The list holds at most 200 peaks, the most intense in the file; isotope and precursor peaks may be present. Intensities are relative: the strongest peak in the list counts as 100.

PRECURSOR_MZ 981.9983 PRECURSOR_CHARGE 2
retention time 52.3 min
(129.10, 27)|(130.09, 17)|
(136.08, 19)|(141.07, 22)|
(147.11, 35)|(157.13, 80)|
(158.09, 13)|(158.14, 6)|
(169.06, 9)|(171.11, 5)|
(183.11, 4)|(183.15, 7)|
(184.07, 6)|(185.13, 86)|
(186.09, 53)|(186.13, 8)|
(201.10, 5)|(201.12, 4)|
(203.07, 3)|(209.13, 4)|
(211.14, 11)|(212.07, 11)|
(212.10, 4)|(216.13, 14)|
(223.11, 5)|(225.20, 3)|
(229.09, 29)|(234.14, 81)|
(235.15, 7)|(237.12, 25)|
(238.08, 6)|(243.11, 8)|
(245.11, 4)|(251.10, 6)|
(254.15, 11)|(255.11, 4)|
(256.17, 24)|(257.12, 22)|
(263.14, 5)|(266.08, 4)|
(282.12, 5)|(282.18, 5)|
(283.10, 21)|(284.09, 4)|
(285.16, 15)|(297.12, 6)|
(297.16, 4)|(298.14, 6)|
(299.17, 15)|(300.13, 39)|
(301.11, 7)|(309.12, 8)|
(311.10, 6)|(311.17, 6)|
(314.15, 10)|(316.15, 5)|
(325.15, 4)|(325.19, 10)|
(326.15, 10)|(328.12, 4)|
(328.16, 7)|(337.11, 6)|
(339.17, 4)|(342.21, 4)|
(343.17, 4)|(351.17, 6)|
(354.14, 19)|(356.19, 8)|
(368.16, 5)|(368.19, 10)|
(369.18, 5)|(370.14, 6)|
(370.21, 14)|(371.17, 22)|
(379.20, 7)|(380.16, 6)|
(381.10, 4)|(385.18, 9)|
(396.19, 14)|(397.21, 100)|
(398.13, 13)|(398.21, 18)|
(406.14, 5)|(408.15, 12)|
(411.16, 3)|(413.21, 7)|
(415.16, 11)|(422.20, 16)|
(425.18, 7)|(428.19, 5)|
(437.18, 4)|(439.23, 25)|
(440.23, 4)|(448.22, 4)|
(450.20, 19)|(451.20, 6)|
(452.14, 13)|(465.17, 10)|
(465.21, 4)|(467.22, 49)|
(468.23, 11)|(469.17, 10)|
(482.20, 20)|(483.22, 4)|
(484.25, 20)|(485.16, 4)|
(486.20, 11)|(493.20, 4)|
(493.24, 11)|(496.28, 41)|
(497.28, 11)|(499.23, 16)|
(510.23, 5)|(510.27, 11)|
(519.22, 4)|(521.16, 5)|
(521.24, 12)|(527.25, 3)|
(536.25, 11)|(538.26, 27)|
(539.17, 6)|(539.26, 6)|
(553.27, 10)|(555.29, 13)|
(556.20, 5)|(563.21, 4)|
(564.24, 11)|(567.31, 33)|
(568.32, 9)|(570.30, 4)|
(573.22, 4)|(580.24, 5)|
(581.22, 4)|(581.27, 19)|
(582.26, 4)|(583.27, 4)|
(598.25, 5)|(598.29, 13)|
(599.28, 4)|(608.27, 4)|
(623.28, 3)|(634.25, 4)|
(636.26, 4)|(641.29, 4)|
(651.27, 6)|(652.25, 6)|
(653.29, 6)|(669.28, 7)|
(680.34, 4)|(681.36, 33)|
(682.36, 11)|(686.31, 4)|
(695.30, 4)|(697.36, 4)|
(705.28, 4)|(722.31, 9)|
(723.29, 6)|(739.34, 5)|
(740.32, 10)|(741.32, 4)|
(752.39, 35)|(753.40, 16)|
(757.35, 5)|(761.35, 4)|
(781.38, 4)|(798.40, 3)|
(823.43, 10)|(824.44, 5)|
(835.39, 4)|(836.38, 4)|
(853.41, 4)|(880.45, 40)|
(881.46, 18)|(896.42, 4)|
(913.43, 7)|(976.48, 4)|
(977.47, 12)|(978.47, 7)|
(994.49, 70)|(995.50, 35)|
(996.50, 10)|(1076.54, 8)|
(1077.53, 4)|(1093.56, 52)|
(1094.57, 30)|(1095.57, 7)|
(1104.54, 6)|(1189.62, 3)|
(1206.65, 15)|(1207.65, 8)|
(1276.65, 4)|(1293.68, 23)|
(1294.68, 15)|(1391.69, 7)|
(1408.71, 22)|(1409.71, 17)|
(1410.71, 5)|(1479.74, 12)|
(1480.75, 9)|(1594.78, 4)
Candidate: ALANNADSLVNGAANAVYSK
Probability correct: 99%
Modifications: none
Chemical formula: C83H135N25O30
Precursor mass error: +0.7 ppm
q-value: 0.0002
Measured neutral mass: 1961.982 Da
Order not shown by the fragments: A1-L2
Peaks accounted for:
* 129.10 = y1-18
* 130.09 = y1-17
* 136.08 = immonium Y
* 147.11 = y1
* 157.13 = a2
* 158.09 = int. AN-28
* 158.14 = a2 M+1
* 171.11 = int. AV
* 183.11 = int. SL-18
* 185.13 = b2
* 186.09 = int. AN
* 186.13 = b2 M+1
* 201.10 = int. NN-28
* 201.12 = int. SL
* 203.07 = int. DS
* 216.13 = y2-18
* 223.11 = int. YS-28
* 229.09 = int. NN
* 234.14 = y2
* 235.15 = y2 M+1
* 243.11 = int. NGA
* 251.10 = int. YS
* 256.17 = b3
* 257.12 = int. AAN
* 263.14 = int. VY
* 285.16 = int. NAV
* 298.14 = int. DSL-18
* 299.17 = int. LAN
* 300.13 = int. ANN
* 301.11 = int. NAD
* 314.15 = int. NGAA
* 316.15 = int. DSL
* 328.16 = int. AANA
* 342.21 = a4
* 356.19 = int. ANAV
* 370.21 = b4
* 371.17 = int. ANNA
* 379.20 = y3-18
* 397.21 = y3
* 398.21 = y3 M+1
* 413.21 = int. LANN
* 415.16 = int. NNAD
* 448.22 = int. NAVY
* 467.22 = b5-17
* 468.23 = b5-17 M+1
* 484.25 = b5
* 496.28 = y4
* 497.28 = y4 M+1
* 538.26 = b6-17
* 539.26 = b6-17 M+1
* 555.29 = b6
* 567.31 = y5
* 568.32 = y5 M+1
* 653.29 = b7-17
* 681.36 = y6
* 682.36 = y6 M+1
* 739.34 = b8-18
* 740.32 = b8-17
* 741.32 = b8-17 M+1
* 752.39 = y7
* 753.40 = y7 M+1
* 757.35 = b8
* 823.43 = y8
* 824.44 = y8 M+1
* 853.41 = b9-17
* 880.45 = y9
* 881.46 = y9 M+1
* 976.48 = y10-18
* 977.47 = y10-17
* 978.47 = y10-17 M+1
* 994.49 = y10
* 995.50 = y10 M+1
* 996.50 = y10 M+2
* 1076.54 = y11-17
* 1093.56 = y11
* 1094.57 = y11 M+1
* 1095.57 = y11 M+2
* 1189.62 = y12-17
* 1206.65 = y12
* 1207.65 = y12 M+1
* 1276.65 = y13-17
* 1293.68 = y13
* 1294.68 = y13 M+1
* 1391.69 = y14-17
* 1408.71 = y14
* 1409.71 = y14 M+1
* 1410.71 = y14 M+2
* 1479.74 = y15
* 1480.75 = y15 M+1

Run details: Sample source (organism): Synechococcus elongatus PCC 7942 = FACHB-805. Recorded for this sample: strain: PCC 7942; material: isolated thylakoid membranes; genotype: wild type; medium: BG11; treatment: growth light (40 µmol photons m-2 s-1); time: 14 days. Enzyme used for proteolysis: trypsin. Tandem mass spectra were obtained on Q Exactive.